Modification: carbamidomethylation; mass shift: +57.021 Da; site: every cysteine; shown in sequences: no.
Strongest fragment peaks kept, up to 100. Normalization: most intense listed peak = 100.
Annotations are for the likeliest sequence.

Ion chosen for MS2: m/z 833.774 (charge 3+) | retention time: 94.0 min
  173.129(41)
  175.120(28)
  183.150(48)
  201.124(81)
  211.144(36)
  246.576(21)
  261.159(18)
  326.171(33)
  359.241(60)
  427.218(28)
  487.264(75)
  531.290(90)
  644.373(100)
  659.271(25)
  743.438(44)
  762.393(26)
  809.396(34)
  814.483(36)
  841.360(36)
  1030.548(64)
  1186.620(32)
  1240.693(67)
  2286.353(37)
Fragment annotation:
mz,ion
173.129,a2
175.120,y1
183.150,internal IP-28
201.124,b2
211.144,internal IP
326.171,internal PID
359.241,y3
427.218,internal PLTD
531.290,y5
644.373,y6
659.271,internal PIDSMD
743.438,y7
814.483,y8
1030.548,y10
1240.693,y12
Proposed peptide: SLIPIDSMDSLSPLTDAVIGDIAR
Confidence: strong, 90%
Calculated mass: 2498.2938 Da
Bond coverage: 9 of 23
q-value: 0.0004
Precursor neutral mass: 2498.300 Da

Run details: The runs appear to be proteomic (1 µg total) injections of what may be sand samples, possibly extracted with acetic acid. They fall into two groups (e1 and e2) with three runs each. Proteins were digested with trypsin. Fragmentation by HCD.